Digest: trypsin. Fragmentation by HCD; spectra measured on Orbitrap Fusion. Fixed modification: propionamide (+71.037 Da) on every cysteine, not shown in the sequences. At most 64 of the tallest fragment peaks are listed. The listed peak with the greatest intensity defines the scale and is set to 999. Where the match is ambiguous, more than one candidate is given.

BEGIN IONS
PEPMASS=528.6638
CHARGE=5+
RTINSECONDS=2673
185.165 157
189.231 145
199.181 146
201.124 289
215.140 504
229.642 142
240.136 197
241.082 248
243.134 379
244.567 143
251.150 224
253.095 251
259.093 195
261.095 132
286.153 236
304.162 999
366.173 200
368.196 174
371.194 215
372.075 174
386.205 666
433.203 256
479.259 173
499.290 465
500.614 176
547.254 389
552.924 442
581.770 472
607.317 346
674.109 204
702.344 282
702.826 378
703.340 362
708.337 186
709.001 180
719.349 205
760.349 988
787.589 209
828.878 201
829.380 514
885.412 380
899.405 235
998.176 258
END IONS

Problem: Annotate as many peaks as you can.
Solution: {"304.162": "y2", "433.203": "y3", "581.770": "y9(2+)", "702.826": "y11(2+)", "760.349": "y12(2+)", "828.878": "y13(2+)", "552.924": "y13(3+)", "885.412": "y14(2+)", "386.205": "b3", "499.290": "b4", "607.317": "b15(3+)", "286.153": "y2-H2O", "240.136": "b2-NH3", "368.196": "b3-H2O", "215.140": "internal-EL-CO", "241.082": "internal-EE-H2O", "243.134": "internal-EL", "251.150": "internal-LH", "253.095": "internal-HD", "259.093": "internal-EE", "371.194": "internal-QEL", "479.259": "internal-ILHD"}

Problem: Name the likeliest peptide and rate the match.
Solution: KQELEEILHDLESRVEEEEER
Chance of being right: 0.99

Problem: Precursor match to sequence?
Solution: Against the calculated m/z of 528.6617, the error is +3.9 ppm.

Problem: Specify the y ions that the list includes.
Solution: y2, y3, y9, y11, y12, y13 and y14.

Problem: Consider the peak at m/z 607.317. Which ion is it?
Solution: m/z 607.317 is assigned as b15(3+), that is, the first 15 residues (KQELEEILHDLESRV), charge 3+.

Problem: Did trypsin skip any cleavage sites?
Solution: 2 missed, following K1 and R14.